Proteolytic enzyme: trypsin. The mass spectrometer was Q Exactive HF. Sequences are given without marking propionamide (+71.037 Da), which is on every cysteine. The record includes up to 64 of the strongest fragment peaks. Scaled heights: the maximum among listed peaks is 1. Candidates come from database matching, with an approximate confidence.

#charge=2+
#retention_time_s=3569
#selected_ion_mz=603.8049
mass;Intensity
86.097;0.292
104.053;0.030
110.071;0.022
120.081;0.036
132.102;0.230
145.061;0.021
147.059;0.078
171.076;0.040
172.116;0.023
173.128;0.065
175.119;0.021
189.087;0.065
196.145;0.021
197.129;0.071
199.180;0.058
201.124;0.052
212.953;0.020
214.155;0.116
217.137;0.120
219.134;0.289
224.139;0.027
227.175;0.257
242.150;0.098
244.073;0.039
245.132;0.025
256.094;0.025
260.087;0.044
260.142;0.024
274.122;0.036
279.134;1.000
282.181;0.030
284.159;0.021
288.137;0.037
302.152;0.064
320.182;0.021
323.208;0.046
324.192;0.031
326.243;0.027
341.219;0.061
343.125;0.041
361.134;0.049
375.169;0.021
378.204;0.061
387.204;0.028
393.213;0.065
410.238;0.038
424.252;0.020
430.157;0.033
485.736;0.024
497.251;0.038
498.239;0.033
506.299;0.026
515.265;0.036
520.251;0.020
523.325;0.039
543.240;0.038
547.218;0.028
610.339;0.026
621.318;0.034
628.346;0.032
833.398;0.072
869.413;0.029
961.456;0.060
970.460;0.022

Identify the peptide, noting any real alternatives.
1. QIVCISGDTSL | 0.99

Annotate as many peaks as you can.
y(1) = 132.102; y(2) = 219.134; y(3) = 320.182; b(2) = 242.150; b(3) = 341.219; b(4) = 515.265; b(5) = 628.346; y(2)-H2O = 201.124; b(2)-H2O = 224.139; b(3)-H2O = 323.208; b(3)-NH3 = 324.192; b(4)-H2O = 497.251; b(4)-NH3 = 498.239; b(5)-H2O = 610.339; b(8)-H2O = 869.413; b(9)-H2O = 970.460; a(2) = 214.155; SGD internal = 260.087; SGDT internal = 361.134; CIS internal = 375.169; IVC internal = 387.204; imm L/I = 86.097

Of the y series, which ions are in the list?
y1, y2 and y3.

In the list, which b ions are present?
b2, b3, b4 and b5.

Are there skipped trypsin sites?
There are none.